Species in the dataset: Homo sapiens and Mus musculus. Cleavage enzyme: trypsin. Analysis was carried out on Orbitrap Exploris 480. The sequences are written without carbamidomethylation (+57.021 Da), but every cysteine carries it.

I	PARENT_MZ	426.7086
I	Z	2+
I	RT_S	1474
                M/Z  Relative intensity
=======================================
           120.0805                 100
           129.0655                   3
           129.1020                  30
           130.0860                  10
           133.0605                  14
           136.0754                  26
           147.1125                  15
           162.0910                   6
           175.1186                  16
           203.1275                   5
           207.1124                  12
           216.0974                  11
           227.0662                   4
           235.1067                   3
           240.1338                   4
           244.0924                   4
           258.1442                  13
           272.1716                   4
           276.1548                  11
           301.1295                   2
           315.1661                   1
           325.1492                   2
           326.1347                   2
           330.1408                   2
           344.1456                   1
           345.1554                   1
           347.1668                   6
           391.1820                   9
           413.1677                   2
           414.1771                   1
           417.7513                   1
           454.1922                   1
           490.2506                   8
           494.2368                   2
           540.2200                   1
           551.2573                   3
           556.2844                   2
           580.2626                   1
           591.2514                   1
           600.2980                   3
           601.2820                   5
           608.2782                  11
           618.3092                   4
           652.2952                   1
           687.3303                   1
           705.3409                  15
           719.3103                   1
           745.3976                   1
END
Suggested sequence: FSQVDEK
Probability correct: 99%
Modifications: none
Elemental formula: C37H57N9O14
Calculated mass: 851.4025 Da
Intensity explained: 67%
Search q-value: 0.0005
Measured neutral mass: 851.403 Da
Termini: one end was not made by the enzyme
Order taken from the database: none
Peak assignments:
ion	m/z
y1	147.1125
y2	276.1548
y3	391.1820
y4	490.2506
y5	618.3092
y6	705.3409
b2	235.1067
y1-H2O	129.1020
y1-NH3	130.0860
y2-H2O	258.1442
y5-H2O	600.2980
y5-NH3	601.2820
y6-H2O	687.3303
b3-H2O	345.1554
a2	207.1124
internal SQ	216.0974
internal SQV	315.1661
internal VDE-H2O	326.1347
internal VDE	344.1456
immonium F	120.0805